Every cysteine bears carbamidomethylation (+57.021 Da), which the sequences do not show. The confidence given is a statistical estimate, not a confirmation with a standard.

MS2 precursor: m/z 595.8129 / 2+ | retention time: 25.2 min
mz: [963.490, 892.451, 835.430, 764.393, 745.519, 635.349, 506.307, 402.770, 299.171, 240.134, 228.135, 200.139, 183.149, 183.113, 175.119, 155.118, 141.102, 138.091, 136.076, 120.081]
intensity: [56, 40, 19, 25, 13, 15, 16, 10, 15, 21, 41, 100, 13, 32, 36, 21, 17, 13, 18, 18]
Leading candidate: NLAGAEELFAR
Probability correct: 99%
Molecular formula: C52H83N15O17
Calculated mass: 1189.6091 Da
Precursor mass error: +1.8 ppm
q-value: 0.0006
Protein: Clathrin heavy chain 1 (CLTC, Q00610)
Location: 356-366
Organism: Homo sapiens
Peptide ends: one end was not made by the enzyme
Order taken from the database: N1-L2, L8-A10
Annotated peaks:
120.081	F immonium
175.119	y1
200.139	a2
228.135	b2
299.171	b3
506.307	y4
635.349	y5
764.393	y6
835.430	y7
892.451	y8
963.490	y9

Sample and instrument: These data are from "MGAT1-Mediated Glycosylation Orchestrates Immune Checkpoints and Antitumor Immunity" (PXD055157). Material from Homo sapiens was analysed. The sample: strain: MDA-MB-468; material: cell lysate; extract: anti-Flag immunopurification, on-bead digest. The protease used was trypsin. Tandem mass spectra were obtained on Q Exactive Plus by means of HCD fragmentation.